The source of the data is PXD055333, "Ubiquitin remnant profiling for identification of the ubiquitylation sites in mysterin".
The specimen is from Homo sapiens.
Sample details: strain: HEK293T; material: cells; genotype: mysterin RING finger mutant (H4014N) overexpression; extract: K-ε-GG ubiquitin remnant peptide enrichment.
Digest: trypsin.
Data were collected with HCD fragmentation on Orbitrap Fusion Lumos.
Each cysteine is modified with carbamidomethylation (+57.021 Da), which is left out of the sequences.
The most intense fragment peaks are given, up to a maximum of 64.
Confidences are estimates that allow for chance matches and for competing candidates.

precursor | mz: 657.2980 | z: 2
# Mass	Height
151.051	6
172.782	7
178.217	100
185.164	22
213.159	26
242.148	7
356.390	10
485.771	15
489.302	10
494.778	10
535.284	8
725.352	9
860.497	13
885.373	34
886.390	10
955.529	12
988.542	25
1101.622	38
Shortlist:
#1 WK(gg)CNLCYR (prob. 0.90)
Theoretical neutral mass: 1312.5805 Da | Share of listed intensity explained: 12% | Backbone bonds with an ion: 2 of 7 | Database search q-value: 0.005 | Order not fixed by the main ion series: W1-K2, N4-R8
Ion assignments:
m/z 725.35: y5
m/z 885.37: y6